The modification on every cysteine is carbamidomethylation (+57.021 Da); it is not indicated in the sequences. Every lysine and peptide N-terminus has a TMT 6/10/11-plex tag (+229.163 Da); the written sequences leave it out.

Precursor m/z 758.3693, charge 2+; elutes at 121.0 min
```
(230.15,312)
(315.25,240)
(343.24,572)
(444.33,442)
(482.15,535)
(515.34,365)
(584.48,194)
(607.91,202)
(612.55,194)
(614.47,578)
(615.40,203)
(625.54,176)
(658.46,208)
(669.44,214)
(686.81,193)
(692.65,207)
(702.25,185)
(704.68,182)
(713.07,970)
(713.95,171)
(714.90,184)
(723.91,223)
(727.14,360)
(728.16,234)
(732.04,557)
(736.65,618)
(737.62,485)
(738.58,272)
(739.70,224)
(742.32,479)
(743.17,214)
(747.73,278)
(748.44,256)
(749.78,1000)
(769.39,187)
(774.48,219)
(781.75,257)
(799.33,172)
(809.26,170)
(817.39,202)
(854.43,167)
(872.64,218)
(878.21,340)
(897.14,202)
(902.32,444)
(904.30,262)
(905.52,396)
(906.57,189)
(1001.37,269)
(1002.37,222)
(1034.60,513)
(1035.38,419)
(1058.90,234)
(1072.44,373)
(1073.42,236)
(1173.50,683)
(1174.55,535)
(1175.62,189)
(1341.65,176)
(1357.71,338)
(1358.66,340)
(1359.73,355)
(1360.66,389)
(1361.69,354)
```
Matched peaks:
mz,ion
1173.50,y9
614.47,b4
343.24,b1
482.15,y3
1174.55,y9 13C
1034.60,b7
742.32,y5
902.32,y6
444.33,b2
905.52,b6
1072.44,y8
515.34,b3
1001.37,y7
315.25,a1
1073.42,y8 13C
774.48,b5
743.17,y5 13C
615.40,b4 13C
906.57,b6 13C
1341.65,b9
Interpretation: LTAVCMECFR
Match probability: 0.99
Calculated monoisotopic mass: 1514.7247 Da | Cleavages seen: 8 of 9 | Protein: Thymidine kinase, cytosolic (TK1, P04183) | Organism: Homo sapiens | Observed mass: 1514.724 Da | Order not fixed by the main ion series: C8-F9

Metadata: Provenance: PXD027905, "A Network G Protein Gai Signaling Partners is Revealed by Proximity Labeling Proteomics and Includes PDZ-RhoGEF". The specimen is from Homo sapiens. Peptides were generated by digestion with trypsin. How were the spectra acquired? On Orbitrap Fusion, using CID. MS2 resolution: low (0.5 m/z tolerance).